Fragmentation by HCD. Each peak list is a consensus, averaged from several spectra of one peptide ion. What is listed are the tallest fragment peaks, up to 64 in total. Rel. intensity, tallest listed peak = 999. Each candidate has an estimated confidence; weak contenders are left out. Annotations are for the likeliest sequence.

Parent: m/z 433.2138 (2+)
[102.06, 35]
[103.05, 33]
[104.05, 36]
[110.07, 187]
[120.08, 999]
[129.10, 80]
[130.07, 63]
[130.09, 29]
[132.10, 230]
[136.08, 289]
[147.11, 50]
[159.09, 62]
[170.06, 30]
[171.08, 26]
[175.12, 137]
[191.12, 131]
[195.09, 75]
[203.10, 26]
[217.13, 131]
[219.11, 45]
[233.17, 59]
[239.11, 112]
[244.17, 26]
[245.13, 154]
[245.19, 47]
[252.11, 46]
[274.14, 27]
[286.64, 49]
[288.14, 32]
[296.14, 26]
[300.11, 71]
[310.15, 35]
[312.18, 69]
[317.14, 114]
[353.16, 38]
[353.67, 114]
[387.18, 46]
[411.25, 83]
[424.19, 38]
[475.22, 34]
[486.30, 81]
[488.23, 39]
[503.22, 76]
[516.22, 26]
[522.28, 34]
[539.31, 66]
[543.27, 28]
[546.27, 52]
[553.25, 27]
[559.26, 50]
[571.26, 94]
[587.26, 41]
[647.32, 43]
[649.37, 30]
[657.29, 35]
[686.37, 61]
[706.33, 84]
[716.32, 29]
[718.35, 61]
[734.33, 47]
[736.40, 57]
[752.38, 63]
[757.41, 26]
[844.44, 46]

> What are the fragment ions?
mz,ion
132.10,y1+
546.27,y5+
647.32,y6+
718.35,y7+
219.11,b2+
571.26,b6+
734.33,b7+
553.25,b6-H2O+
716.32,b7-H2O+
191.12,a2+
543.27,a6+
706.33,a7+
195.09,internal-HG
239.11,internal-TH
252.11,internal-HGG
296.14,internal-THG
310.15,internal-ATH
353.16,internal-THGG
110.07,H immonium
120.08,F immonium
136.08,Y immonium

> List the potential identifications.
FATHGGYL [very strong]

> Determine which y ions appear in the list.
y1, y5, y6 and y7.

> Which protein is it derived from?
Bifunctional aldehyde-alcohol dehydrogenase AdhE (adhE, P0A9Q7), residues 266 to 273.

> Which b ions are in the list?
b2, b6 and b7.

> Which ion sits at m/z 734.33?
Peak m/z 734.33 -> b7+: the first 7 residues (FATHGGY), charge 1+.